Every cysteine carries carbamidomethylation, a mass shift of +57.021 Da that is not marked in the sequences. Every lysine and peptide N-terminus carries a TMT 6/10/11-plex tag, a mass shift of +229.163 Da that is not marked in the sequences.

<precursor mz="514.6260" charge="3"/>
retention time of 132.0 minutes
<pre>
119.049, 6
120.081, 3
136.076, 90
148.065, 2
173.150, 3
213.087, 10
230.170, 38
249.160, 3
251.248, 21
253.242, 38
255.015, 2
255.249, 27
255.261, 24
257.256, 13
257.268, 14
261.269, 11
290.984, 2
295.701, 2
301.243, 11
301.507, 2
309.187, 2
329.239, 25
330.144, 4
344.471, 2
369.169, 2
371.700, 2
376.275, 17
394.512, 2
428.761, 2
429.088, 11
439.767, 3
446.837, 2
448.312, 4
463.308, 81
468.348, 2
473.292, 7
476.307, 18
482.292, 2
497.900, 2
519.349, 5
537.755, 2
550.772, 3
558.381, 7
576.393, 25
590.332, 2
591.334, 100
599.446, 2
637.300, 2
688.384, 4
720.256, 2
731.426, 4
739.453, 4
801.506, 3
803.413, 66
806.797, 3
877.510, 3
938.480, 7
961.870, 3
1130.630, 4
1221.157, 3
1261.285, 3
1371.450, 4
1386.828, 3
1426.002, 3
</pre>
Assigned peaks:
- 376.275: y1
- 463.308: y2
- 576.393: y3
- 739.453: y4
- 329.239: b1
- 476.307: b2
- 591.334: b3
- 688.384: b4
- 803.413: b5
- 558.381: y3-H2O
- 301.243: a1
- 448.312: a2
- 213.087: internal-DP
- 120.081: imm F
- 136.076: imm Y
- 230.170: cleaved tag
Candidate sequences: {"VFDPDYLSK": "very strong"}
Mods: only the fixed ones | Formula: C67[13C]8H114N12[15N]2O20 | Calculated monoisotopic mass: 1540.8543 Da | Explained intensity: 65% | Backbone bonds with an ion: 8 of 8 | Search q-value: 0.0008 | Protein: Acid ceramidase N-terminal domain-containing protein (A0A3Q2DD85) | Residues: 52-60 | Precursor neutral mass: 1540.856 Da

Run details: Sample source (organism): Cyprinodon variegatus. Sample conditions: run type: fraction series; material: liver; sex: male; TMT mix: 5 ethinyl estradiol 100 ng/L pools and 5 solvent control (DMSO) pools; time: 7 days exposure. Peptides were generated by digestion with trypsin. Data were collected on LTQ Orbitrap Elite.